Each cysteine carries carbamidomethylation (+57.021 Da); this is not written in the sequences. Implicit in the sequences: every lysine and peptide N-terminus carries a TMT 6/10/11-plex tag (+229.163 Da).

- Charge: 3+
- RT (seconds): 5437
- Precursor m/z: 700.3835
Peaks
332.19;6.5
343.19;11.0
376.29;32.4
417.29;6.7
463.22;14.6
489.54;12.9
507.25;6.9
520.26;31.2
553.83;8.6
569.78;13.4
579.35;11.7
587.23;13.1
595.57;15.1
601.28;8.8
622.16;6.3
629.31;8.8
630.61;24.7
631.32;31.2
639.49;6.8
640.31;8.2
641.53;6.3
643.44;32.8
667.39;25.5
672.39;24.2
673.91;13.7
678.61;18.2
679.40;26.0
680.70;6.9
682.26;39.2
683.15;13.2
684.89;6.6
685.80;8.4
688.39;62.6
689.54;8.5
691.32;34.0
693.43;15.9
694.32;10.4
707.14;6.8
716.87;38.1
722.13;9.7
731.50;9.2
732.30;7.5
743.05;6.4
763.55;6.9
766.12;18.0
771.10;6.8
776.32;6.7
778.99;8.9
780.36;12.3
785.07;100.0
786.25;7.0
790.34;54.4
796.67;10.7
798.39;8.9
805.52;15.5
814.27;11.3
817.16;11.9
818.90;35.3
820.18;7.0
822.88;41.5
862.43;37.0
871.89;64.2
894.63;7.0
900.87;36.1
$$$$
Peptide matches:
- HEIGEFPVFFFGSK, 0.99
Formula: C97[13C]8H149N19[15N]2O24; Calculated monoisotopic mass: 2098.1293 Da; Share of listed intensity explained: 28%; Protein match: Histone-lysine N-methyltransferase NSD2 (Nsd2, Q8BVE8); Location: 913-926; Order not fixed by the main ion series: H1-F6, P7-V8
Peak labels:
  376.29 y1
  463.22 y2
  520.26 y3
  569.78 b8^2+
  579.35 y8^2+
  643.44 b9^2+
  667.39 y4
  716.87 b10^2+
  790.34 b11^2+
  814.27 y5
  818.90 b12^2+
  862.43 b13^2+

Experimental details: Source organism: Mus musculus. Proteolysis was carried out with trypsin. Fragmentation mode: CID. Fragments were measured at unit resolution, so match them within 0.5 m/z.